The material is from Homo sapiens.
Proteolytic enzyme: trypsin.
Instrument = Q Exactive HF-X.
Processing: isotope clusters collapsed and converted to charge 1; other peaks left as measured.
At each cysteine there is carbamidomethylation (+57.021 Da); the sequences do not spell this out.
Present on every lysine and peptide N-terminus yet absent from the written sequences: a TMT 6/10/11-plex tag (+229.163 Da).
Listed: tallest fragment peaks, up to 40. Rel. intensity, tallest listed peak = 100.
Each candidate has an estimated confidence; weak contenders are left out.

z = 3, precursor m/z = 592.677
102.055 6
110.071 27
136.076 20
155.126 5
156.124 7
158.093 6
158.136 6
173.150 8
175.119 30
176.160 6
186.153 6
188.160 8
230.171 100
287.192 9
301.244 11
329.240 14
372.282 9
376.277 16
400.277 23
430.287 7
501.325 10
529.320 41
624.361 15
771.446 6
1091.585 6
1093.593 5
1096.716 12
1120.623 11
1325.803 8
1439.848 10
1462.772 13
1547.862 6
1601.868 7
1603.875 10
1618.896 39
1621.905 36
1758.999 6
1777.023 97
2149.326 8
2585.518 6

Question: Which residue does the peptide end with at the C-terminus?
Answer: The residue is arginine (R).

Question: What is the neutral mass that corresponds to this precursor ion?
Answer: The calculation (m/z − 1.00728) × 3 returns 1775.009 Da.

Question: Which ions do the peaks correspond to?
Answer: 102.06 is imm. E, 136.08 is imm. Y, 158.09 is y1-NH3, 175.12 is y1, 230.17 is tag ion, 287.19 is b1, 372.28 is a2, 400.28 is b2, 501.33 is a3, 529.32 is b3, 624.36 is y8^2, 1096.72 is b6

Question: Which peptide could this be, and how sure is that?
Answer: GLEPLKNNNYR (99%)

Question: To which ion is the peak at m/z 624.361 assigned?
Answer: Assignment for m/z 624.361: y8^2, i.e. the last 8 residues (PLKNNNYR), charge 2+.